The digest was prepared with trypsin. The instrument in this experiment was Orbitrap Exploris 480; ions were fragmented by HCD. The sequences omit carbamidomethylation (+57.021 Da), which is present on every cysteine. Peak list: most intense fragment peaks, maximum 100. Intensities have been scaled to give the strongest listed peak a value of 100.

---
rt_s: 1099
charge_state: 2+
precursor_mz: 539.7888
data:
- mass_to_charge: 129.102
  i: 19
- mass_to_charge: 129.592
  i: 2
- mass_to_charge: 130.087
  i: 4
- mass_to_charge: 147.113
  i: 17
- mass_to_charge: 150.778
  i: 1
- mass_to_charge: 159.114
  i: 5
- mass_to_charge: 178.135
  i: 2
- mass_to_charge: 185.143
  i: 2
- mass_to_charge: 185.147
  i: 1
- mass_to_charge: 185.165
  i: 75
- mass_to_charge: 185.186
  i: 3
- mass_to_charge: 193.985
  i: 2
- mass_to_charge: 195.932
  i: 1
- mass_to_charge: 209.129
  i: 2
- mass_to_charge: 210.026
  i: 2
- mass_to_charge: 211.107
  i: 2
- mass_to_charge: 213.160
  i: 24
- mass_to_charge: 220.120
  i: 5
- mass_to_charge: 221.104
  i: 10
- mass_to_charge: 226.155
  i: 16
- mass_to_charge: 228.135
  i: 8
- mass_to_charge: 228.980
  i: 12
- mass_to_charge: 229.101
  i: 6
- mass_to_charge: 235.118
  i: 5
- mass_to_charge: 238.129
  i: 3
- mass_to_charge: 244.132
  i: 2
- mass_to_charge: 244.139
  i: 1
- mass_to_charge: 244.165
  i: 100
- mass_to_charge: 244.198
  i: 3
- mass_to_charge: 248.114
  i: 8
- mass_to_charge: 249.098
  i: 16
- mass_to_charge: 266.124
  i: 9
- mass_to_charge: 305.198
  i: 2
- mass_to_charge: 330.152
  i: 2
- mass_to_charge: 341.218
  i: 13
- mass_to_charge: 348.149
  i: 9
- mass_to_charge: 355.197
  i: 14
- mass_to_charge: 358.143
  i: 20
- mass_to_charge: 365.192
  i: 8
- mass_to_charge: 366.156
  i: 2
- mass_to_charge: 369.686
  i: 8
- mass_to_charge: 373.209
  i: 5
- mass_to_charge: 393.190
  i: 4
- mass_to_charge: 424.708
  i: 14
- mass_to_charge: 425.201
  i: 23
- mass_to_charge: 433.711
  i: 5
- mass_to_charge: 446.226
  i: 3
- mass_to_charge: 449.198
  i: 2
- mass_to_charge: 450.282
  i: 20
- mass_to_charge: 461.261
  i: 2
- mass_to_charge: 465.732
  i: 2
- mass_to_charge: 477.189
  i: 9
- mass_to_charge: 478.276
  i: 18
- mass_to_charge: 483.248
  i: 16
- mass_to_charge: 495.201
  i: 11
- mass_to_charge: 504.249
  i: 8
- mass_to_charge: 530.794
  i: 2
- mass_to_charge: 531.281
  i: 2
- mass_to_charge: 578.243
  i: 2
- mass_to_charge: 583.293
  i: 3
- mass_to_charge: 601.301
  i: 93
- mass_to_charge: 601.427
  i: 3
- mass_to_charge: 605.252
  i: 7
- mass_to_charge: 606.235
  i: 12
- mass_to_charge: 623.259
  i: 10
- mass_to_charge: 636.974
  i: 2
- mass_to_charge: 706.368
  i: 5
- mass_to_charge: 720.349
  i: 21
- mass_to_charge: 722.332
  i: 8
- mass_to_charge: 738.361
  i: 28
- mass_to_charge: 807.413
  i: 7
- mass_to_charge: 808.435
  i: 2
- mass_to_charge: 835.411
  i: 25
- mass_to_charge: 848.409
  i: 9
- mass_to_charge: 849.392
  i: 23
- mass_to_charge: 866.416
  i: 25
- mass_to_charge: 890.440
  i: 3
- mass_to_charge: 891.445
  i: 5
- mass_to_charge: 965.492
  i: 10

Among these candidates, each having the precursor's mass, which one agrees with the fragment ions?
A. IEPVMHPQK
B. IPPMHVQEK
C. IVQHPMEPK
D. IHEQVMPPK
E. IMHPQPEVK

C, which is IVQHPMEPK. Matched b and y fragment ions: 3 for A, 3 for B, 16 for C, 8 for D and 3 for E.

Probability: 99%
Peak labels: [(129.102, "y1-H2O+"), (130.087, "y1-NH3+"), (147.113, "y1+"), (185.165, "a2+"), (213.160, "b2+"), (226.155, "y2-H2O+"), (228.135, "int(VQ)"), (229.101, "int(PM)"), (235.118, "int(HP)"), (238.129, "int(QH-CO)"), (244.165, "y2+"), (266.124, "int(QH)"), (341.218, "b3+"), (355.197, "y3-H2O+"), (358.143, "int(PME)"), (365.192, "int(VQH)"), (366.156, "int(HPM)"), (369.686, "y6++"), (373.209, "y3+"), (424.708, "y7-H2O++"), (425.201, "y7-NH3++"), (433.711, "y7++"), (450.282, "a4+"), (478.276, "b4+"), (483.248, "y8++"), (495.201, "int(HPME)"), (504.249, "y4+"), (531.281, "prec-NH3++"), (583.293, "y5-H2O+"), (601.301, "y5+"), (706.368, "b6+"), (720.349, "y6-H2O+"), (738.361, "y6+"), (807.413, "a7+"), (835.411, "b7+"), (848.409, "y7-H2O+"), (849.392, "y7-NH3+"), (866.416, "y7+"), (965.492, "y8+")]